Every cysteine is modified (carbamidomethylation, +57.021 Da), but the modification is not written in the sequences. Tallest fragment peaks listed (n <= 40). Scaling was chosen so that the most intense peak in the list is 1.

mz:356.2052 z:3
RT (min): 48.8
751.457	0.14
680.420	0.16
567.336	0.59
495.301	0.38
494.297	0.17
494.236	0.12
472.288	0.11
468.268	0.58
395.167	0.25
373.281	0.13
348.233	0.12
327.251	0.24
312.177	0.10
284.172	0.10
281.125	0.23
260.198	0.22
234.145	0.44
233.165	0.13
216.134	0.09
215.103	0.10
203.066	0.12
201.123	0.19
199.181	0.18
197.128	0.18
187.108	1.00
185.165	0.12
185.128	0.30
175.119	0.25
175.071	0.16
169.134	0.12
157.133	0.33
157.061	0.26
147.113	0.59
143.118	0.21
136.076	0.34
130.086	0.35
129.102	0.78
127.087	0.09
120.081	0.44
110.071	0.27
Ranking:
1. SDIAIVGVHR (confident, 99%)
PTMs: none | Chemical formula: C46H79N15O14 | Calculated monoisotopic mass: 1065.5931 Da | Precursor error: +0.6 ppm | Matched intensity: 23% | Cleavages seen: 7 of 9 | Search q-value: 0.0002
Ions assigned: 110.071 [imm H] | 175.071 [a2] | 175.119 [y1] | 203.066 [b2] | 284.172 [y5 2+] | 312.177 [y2] | 468.268 [y4] | 567.336 [y5] | 680.420 [y6] | 751.457 [y7]

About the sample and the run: Peptides were produced with trypsin as the protease. How were the spectra acquired? On Orbitrap Exploris 480, using HCD.